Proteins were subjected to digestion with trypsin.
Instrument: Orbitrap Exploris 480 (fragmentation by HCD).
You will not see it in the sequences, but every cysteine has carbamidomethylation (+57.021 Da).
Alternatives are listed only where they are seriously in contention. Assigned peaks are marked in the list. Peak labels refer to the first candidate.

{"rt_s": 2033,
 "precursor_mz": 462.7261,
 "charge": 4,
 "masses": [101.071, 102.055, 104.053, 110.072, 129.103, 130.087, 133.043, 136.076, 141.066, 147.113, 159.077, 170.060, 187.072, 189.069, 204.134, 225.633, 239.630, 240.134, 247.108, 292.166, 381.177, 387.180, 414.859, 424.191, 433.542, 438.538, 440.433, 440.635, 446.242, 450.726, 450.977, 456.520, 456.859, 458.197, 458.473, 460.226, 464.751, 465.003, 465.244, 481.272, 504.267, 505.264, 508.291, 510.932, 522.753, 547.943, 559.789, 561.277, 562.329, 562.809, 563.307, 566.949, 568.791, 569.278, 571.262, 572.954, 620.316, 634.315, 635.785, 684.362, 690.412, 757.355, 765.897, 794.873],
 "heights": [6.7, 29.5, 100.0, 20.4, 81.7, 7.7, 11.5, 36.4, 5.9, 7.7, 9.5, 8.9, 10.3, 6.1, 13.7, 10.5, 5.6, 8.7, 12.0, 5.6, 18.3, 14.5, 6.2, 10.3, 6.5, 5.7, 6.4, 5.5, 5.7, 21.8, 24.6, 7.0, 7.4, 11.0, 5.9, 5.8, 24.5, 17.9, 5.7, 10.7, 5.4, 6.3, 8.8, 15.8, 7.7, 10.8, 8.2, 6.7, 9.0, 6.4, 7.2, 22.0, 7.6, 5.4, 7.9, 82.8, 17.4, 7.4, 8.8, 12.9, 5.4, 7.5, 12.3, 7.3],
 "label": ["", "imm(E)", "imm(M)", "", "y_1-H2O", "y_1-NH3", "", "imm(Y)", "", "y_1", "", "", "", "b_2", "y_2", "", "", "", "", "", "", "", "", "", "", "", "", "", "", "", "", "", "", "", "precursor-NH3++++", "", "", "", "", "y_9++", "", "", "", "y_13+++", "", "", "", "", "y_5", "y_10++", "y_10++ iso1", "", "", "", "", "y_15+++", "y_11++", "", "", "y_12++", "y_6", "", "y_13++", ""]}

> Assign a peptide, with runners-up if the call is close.
#1 MGEYKDYAAEKTKEGK (prob. 99%)

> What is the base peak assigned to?
Ion: imm(M). m/z: 104.053. Corresponds to the immonium ion of methionine.

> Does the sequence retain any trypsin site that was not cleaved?
Missed sites: 3, after K5, K11 and K13.

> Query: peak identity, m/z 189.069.
Ion: b_2. m/z: 189.069. Corresponds to the first 2 residues (MG), charge 1+.

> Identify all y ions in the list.
y1, y2, y5, y6, y9, y10, y11, y12, y13 and y15.